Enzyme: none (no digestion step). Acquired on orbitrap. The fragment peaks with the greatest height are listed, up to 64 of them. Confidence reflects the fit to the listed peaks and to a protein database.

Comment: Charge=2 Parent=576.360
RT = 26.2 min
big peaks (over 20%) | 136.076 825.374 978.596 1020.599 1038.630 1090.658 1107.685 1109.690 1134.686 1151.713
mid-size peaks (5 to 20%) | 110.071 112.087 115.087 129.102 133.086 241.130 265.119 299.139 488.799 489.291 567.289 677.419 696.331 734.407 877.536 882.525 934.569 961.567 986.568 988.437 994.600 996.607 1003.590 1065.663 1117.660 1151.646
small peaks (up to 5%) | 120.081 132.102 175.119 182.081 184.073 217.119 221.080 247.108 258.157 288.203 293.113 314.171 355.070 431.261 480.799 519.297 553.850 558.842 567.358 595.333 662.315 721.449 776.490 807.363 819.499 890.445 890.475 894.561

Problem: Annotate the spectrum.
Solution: 110.071 is immonium H | 112.087 is immonium R-NH3 | 132.102 is y1 | 241.130 is b2-NH3 | 258.157 is b2 | 288.203 is y2 | 567.358 is p-H2O++ | 595.333 is b5 | 677.419 is y5-NH3 | 734.407 is b6-NH3 | 776.490 is y6-NH3 | 877.536 is y7-NH3 | 894.561 is y7 | 1003.590 is b8-NH3 | 1151.713 is p

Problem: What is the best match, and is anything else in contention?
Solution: TRTVHRLRL
Match probability: 0.99

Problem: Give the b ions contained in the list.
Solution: b2 and b5.

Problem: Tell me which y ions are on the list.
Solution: y1, y2 and y7.

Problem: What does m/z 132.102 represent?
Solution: mz=132.102; ion=y1; description=the last residue (L), charge 1+

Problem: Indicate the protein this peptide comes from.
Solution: Plectin (PLEC, Q15149), residues 1138 to 1146.